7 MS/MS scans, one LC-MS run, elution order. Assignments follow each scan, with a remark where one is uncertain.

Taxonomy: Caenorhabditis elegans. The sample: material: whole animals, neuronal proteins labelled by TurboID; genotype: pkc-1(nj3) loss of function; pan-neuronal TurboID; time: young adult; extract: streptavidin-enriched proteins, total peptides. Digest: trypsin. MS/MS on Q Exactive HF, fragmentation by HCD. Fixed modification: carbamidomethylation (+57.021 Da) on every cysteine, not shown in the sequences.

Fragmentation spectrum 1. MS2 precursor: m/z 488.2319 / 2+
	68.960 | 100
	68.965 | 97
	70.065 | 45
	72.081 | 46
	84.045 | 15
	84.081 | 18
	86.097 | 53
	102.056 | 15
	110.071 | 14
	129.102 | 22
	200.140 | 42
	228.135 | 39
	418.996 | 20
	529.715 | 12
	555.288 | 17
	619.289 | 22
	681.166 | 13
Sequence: NLEPAEM(+15.99)R (confidence 90%)
Error: +0.1 ppm
What each peak is:
  70.07 imm. P
  84.05 imm. E-H2O
  86.10 imm. L/I
  102.06 imm. E
  200.14 a2
  228.14 b2
  555.29 y5-CH4SO
  619.29 y5

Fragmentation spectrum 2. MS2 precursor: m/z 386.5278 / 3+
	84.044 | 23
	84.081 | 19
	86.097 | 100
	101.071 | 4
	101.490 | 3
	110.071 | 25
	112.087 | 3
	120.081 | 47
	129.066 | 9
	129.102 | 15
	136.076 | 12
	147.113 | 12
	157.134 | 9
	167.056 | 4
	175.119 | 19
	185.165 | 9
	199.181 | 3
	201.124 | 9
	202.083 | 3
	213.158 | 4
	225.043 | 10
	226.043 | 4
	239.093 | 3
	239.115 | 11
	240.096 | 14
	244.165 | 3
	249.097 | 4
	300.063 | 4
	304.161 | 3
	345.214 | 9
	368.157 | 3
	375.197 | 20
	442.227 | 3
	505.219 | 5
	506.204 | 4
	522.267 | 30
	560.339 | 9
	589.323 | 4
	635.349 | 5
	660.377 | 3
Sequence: QQEHIFAER (confidence 99%)
Error: -0.8 ppm
What each peak is:
  84.04 imm. E-H2O
  86.10 imm. L/I
  101.07 a1
  110.07 imm. H
  112.09 imm. R-NH3
  120.08 imm. F
  175.12 y1
  239.12 b2-H2O
  240.10 b2-NH3
  304.16 y2
  368.16 b3-H2O
  375.20 y3
  442.23 y7-H2O^2
  505.22 b4-H2O
  506.20 b4-NH3
  522.27 y4
  635.35 y5

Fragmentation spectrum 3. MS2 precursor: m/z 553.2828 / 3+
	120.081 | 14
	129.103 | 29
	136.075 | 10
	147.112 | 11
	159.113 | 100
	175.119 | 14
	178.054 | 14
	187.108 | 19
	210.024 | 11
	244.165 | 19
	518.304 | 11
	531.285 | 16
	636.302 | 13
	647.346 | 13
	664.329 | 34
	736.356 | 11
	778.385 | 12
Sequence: SVSIHEQVMENTKR (confidence 90%)
Error: +0.7 ppm
What each peak is:
  159.11 a2
  175.12 y1
  187.11 b2
  518.30 y4
  636.30 y10^2
  647.35 y5
  736.36 y12^2
  778.39 y6

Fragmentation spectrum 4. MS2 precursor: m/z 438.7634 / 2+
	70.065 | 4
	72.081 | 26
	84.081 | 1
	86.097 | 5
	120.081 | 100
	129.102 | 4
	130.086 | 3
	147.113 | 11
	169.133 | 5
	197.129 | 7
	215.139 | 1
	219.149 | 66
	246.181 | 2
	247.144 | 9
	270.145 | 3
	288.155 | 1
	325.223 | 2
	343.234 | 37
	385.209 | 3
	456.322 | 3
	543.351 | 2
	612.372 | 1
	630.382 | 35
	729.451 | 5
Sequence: FVSSLPVK (confidence 99%)
Error: +0.7 ppm
What each peak is:
  70.07 imm. P
  72.08 imm. V
  84.08 imm. K-NH3
  86.10 imm. L/I
  120.08 imm. F
  129.10 y1-H2O
  130.09 y1-NH3
  147.11 y1
  169.13 internal-PV-CO
  197.13 internal-PV
  219.15 a2
  246.18 y2
  247.14 b2
  270.15 internal-SSL-H2O
  288.16 internal-SSL
  325.22 y3-H2O
  343.23 y3
  385.21 internal-SSLP
  456.32 y4
  543.35 y5
  612.37 y6-H2O
  630.38 y6
  729.45 y7

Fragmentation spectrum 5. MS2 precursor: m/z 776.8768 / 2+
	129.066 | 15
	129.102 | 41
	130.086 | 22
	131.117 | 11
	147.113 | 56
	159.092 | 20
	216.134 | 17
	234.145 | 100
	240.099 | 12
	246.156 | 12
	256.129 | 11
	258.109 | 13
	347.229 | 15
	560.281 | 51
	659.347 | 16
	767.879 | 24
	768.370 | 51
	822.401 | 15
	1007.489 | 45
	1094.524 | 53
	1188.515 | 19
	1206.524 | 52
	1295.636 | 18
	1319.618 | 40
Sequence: EQLEERYEELSK (confidence 90%)
Error: -1.7 ppm
What each peak is:
  129.10 y1-H2O
  130.09 y1-NH3
  147.11 y1
  216.13 y2-H2O
  234.15 y2
  240.10 b2-H2O
  258.11 b2
  347.23 y3
  767.88 precursor-H2O^2
  768.37 y6
  1188.52 b9-H2O
  1206.52 b9
  1295.64 y10
  1319.62 b10

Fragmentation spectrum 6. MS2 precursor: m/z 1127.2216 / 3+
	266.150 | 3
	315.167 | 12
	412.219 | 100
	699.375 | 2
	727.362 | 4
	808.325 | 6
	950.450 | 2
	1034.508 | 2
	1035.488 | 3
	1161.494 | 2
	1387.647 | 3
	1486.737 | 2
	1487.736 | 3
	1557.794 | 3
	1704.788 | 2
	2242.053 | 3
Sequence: IIPGANHESDPNAAVAAAQAASGQPVDTTGGVPPAQ (confidence 60%)
What each peak is:
  266.15 internal-PPA
  315.17 y3
  412.22 y4
  1034.51 b10
  1387.65 b14
  1486.74 b15
  1487.74 b15 isotope
  1557.79 b16
  2242.05 b24

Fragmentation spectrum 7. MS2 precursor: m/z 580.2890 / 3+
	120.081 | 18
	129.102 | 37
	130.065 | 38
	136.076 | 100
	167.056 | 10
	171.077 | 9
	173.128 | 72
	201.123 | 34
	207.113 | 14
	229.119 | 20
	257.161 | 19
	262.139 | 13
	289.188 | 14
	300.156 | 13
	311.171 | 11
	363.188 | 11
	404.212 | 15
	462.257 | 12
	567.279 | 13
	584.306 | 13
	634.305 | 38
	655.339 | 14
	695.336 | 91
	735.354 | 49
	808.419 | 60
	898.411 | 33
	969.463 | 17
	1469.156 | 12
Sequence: SLTSDAGDAILGAYDAAK (confidence 90%)
Error: +1.8 ppm
What each peak is:
  129.10 y1-H2O
  136.08 imm. Y
  173.13 a2
  201.12 b2
  289.19 y3
  300.16 internal-DAI
  404.21 y4
  567.28 y5
  695.34 y7
  808.42 y8
Probable co-eluting peptide: AGGVVEAAIAYTGDVTDK (3+, m/z 579.63): y2 262.14, y3 363.19, y4 462.26, b7 584.31, y6 634.31, b8 655.34, y7 735.35, y8 898.41